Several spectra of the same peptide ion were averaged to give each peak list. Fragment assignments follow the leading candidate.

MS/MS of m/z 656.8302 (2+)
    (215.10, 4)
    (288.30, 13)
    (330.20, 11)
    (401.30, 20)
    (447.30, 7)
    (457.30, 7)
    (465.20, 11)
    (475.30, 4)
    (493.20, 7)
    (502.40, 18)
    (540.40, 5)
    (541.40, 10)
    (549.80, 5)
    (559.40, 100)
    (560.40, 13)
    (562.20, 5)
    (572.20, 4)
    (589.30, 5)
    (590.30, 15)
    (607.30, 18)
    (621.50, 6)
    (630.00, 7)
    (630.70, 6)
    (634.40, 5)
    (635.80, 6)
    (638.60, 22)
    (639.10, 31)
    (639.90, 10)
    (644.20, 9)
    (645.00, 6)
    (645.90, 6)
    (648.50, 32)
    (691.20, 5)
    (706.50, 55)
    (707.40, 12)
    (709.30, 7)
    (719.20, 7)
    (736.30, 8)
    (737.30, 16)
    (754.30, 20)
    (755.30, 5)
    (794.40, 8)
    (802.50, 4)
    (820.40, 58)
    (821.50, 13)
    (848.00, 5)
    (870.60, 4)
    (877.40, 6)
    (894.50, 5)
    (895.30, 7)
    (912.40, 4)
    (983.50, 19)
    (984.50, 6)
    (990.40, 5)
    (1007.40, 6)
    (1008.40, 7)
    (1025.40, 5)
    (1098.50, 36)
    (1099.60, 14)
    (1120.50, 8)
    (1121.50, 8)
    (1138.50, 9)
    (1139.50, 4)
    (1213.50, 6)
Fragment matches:
y2: 288.30
y3: 401.30
y4: 502.40
y5: 559.40
y6: 706.50
y7: 820.40
y8: 983.50
y9: 1098.50
y9^2: 549.80
b2: 215.10
b3: 330.20
b4: 493.20
b5: 607.30
b6: 754.30
b8: 912.40
b9: 1025.40
b10: 1138.50
y5-H2O: 541.40
y7-H2O: 802.50
b4-H2O: 475.30
b5-H2O: 589.30
b5-NH3: 590.30
b6-H2O: 736.30
b6-NH3: 737.30
b7-NH3: 794.40
b8-H2O: 894.50
b8-NH3: 895.30
b9-H2O: 1007.40
b9-NH3: 1008.40
b10-H2O: 1120.50
b10-NH3: 1121.50
a4: 465.20
y5 iso1: 560.40
y6 iso1: 707.40
b6 iso1: 755.30
y7 iso1: 821.50
y8 iso1: 984.50
y9 iso1: 1099.60
b10 iso1: 1139.50
Proposed sequence: VDDYNFGTLLR, almost certain
PTMs: none
Protein: Protein PBDC1 homolog (SPBC3E7.07c, O59727)
Taxon: Schizosaccharomyces pombe
Stretches of unproven order: V1-D2

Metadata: Material from Schizosaccharomyces pombe was analysed. Ion dissociation was performed by CID. Fragment masses are of low resolution, good to about 0.5 m/z.